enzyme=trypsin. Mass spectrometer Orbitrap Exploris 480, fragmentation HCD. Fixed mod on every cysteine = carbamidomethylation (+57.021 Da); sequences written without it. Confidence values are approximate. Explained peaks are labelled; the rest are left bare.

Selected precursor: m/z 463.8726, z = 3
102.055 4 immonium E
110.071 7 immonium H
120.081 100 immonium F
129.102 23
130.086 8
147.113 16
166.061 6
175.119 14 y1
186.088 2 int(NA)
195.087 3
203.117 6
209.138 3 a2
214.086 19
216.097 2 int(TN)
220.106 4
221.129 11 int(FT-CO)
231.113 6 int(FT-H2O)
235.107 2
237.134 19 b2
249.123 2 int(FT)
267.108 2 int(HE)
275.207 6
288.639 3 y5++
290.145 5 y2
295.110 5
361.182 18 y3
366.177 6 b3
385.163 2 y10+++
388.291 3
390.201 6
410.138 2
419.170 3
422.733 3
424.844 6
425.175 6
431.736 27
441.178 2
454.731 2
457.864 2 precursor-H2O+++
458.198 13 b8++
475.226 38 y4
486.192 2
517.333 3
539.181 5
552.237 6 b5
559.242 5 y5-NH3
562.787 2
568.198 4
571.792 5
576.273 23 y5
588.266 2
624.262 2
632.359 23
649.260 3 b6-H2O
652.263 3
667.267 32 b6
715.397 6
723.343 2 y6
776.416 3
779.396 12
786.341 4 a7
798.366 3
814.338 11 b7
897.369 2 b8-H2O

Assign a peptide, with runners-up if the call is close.
  VHEGEDFTNADR [0.99]
Likely interfering peptide: FM(ox)DEIKK (2+), giving y1 (147.113); y2 (275.207); b2 (295.110); y3 (388.291); b3 (410.138); y4 (517.333); b4 (539.181); y5 (632.359); b5 (652.263); y6 (779.396)